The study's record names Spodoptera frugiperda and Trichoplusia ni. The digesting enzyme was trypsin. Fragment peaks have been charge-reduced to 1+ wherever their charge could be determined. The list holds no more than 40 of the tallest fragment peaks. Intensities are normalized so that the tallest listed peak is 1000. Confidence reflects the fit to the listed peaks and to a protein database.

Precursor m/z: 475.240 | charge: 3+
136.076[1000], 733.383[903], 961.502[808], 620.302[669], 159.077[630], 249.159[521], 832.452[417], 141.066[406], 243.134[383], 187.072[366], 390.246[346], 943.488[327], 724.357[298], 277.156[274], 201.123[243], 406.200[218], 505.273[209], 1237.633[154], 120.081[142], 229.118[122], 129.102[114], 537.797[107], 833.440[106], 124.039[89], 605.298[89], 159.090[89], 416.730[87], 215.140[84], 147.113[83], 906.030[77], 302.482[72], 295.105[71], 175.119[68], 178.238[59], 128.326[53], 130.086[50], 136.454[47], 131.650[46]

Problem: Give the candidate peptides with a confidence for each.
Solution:
- GEYLEVLDDSRK (99%)

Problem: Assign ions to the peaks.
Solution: {"147.11": "y1", "390.25": "y3", "505.27": "y4", "620.30": "y5", "733.38": "y6", "832.45": "y7", "416.73": "y7^2", "961.50": "y8", "537.80": "y9^2", "1237.63": "y10", "187.07": "b2", "129.10": "y1-H2O", "130.09": "y1-NH3", "943.49": "y8-H2O", "159.08": "a2", "201.12": "internal-EV-CO", "215.14": "internal-LE-CO", "229.12": "internal-EV", "243.13": "internal-LE", "249.16": "internal-YL-CO", "277.16": "internal-YL", "406.20": "internal-EYL", "136.08": "imm(Y)"}